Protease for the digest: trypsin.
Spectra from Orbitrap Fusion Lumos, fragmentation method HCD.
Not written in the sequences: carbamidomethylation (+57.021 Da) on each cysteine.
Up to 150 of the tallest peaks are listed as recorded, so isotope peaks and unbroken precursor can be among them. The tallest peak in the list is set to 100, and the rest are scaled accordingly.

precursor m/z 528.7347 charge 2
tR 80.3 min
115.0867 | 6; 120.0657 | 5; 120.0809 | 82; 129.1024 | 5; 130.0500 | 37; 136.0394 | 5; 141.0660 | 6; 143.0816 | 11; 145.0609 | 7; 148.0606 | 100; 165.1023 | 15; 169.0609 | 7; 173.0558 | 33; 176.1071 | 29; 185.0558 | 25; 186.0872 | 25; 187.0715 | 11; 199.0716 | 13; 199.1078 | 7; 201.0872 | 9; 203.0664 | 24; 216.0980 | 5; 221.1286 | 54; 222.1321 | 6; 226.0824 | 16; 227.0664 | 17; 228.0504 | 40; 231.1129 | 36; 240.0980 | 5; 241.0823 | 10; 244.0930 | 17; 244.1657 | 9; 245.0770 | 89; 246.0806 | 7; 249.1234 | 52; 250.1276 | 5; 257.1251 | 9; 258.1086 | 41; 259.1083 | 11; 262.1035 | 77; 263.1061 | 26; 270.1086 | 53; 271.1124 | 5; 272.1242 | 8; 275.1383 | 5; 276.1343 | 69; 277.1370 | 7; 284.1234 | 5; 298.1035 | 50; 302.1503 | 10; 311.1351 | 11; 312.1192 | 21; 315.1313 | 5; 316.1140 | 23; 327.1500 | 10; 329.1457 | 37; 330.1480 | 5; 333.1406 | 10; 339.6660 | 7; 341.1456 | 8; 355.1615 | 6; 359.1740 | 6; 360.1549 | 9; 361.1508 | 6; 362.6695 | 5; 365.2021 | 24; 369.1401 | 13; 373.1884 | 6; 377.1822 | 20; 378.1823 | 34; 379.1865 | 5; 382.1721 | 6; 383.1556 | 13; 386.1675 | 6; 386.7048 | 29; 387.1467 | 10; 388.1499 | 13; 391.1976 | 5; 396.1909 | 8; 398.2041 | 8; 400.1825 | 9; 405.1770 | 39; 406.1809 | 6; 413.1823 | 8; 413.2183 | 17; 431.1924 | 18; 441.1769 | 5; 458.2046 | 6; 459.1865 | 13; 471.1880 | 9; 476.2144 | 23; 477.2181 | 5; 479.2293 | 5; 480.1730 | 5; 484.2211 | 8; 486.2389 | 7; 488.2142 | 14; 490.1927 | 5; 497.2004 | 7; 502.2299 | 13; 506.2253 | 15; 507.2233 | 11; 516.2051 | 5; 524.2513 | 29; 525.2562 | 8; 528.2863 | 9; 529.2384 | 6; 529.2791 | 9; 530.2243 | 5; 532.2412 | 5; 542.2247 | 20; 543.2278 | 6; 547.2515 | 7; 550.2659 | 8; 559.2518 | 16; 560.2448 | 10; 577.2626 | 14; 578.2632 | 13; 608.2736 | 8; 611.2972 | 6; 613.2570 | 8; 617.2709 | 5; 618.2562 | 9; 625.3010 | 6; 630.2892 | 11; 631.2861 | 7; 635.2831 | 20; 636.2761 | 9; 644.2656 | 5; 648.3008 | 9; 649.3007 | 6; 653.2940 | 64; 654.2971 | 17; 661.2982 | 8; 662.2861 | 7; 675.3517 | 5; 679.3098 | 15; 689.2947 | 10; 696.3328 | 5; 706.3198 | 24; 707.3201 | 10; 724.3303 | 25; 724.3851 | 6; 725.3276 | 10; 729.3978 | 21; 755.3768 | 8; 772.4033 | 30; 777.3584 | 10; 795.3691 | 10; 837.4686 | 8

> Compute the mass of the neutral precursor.
The expression (m/z − 1.00728) × 2 evaluates to 1055.455 Da.

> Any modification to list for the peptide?
No.

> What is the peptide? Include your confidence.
{"FTFQEAANE": "secure"}

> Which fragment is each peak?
{"148.0606": "y1", "245.0770": "y2-NH3", "120.0809": "Imm-F", "262.1035": "y2", "653.2940": "b5", "221.1286": "a2", "249.1234": "b2", "405.1770": "internal FQE", "329.1457": "internal QEA", "130.0500": "y1-H2O", "231.1129": "b2-H2O", "378.1823": "b3-H2O", "524.2513": "b4", "263.1061": "y2 M+1", "724.3303": "b6", "706.3198": "b6-H2O", "476.2144": "internal FQEA", "316.1140": "y3-NH3", "635.2831": "b5-H2O", "377.1822": "internal TFQ", "654.2971": "b5 M+1", "244.0930": "y2-H2O", "506.2253": "internal TFQE", "311.1351": "internal QEA-H2O", "777.3584": "b7-H2O", "795.3691": "b7", "387.1467": "y4-NH3", "333.1406": "y3", "707.3201": "b6-H2O M+1", "725.3276": "b6 M+1", "257.1251": "internal AAN", "400.1825": "internal QEAA", "525.2562": "b4 M+1", "272.1242": "internal EAA", "396.1909": "b3", "246.0806": "y2-NH3 M+1", "625.3010": "a5", "406.1809": "internal FQE M+1", "359.1740": "internal TFQ-H2O", "222.1321": "a2 M+1", "386.1675": "y4-H2O", "696.3328": "a6", "315.1313": "y3-H2O", "477.2181": "internal FQEA M+1", "379.1865": "b3-H2O M+1", "330.1480": "internal QEA M+1", "250.1276": "b2 M+1"}

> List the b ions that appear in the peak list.
b2, b3, b4, b5, b6 and b7.